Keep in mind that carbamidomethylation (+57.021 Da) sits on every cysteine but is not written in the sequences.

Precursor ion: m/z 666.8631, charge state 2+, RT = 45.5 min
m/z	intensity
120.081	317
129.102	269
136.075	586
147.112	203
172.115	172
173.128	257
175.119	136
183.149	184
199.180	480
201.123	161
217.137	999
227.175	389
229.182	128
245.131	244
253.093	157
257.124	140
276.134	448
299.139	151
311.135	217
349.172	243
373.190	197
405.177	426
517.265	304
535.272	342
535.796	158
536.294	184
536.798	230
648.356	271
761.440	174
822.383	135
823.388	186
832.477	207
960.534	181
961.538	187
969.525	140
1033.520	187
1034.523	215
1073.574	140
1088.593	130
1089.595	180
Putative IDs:
1) MIQQALLSVSDK (99%)
Elemental formula: C57H101N15O19S; Calculated mass: 1331.7119 Da; Mass error: -0.2 ppm; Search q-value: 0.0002; Order not shown by the fragments: M1-I2, S8-V9, S10-D11
Explained peaks: 147.112 [y1+], 349.172 [y3+], 535.272 [y5+], 648.356 [y6+], 761.440 [y7+], 832.477 [y8+], 960.534 [y9+], 1088.593 [y10+], 245.131 [b2+], 373.190 [b3+], 129.102 [y1-H2O+], 517.265 [y5-H2O+], 535.796 [y10-H2O++], 217.137 [a2+], 536.294 [y10-H2O++ isotope], 536.798 [y10-H2O++ 2nd isotope], 961.538 [y9+ isotope]

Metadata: Digestion of the proteins employed trypsin. Precursors were fragmented using HCD; instrument: Orbitrap Fusion.